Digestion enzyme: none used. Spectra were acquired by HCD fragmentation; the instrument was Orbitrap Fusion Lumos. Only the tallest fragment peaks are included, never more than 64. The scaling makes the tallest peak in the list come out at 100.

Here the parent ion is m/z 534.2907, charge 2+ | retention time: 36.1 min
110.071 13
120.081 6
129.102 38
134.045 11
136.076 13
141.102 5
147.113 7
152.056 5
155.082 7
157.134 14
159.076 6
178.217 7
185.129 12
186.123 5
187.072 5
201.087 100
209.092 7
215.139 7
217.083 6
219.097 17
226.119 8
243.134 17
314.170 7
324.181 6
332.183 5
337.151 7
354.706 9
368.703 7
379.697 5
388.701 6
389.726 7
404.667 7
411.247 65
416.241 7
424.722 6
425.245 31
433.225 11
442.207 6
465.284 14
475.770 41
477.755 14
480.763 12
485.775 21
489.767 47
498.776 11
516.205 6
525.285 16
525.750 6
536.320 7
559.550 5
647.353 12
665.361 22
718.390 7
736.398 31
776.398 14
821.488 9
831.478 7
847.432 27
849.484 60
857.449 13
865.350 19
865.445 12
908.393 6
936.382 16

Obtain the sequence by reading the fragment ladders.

The precursor, m/z 534.2907 with charge state 2+, has neutral mass 1066.567 Da.

b series read N-terminus first; origin at a proton (1.007):
b2 209.092: +208.085 = a gap that could be A + H
b4 465.284: +256.192 = a gap consistent with K + K
b5 536.320: +71.036 = A
b6 665.361: +129.041 = E
b7 736.398: +71.037 = A
b8 849.484: +113.086 = L/I
The whole peptide (MH+ - H2O) lies 200.08 above the last b ion, matching a gap that could be A + E, or C + P

These steps get as far as (208.085 Da)(256.192 Da)AEAL(200.08 Da), leaving the gaps open. I and L are not distinguished.

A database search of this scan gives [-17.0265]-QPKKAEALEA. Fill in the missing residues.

Gap 208.085 -> [-17.0265]-QP (208.085)
Gap 256.192 -> KK (256.190)
Gap 200.08 -> EA (200.080)
Calculated mass 1066.566 Da; observed 1066.567 Da.

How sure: high, 99%
Ions assigned: y2 +EA 219.097 | y3 +L 332.183 | b2 +[-17.0265]-QP 209.092 | b4 +KK 465.284 | b5 +A 536.320 | b6 +E 665.361 | b7 +A 736.398 | b7^2 368.703 | b8 +L 849.484 | b8^2 425.245 | b9^2 +E 489.767 | y2-H2O 201.087 | y3-H2O 314.170 | b6-H2O 647.353 | b6-H2O^2 324.181 | b7-H2O 718.390 | b8-H2O 831.478 | b8-H2O^2 416.241 | b9-H2O^2 480.763 | a8 821.488 | p-H2O^2 525.285 | int AL-CO 157.134 | int AL 185.129 | int LE-CO 215.139 | int LE 243.134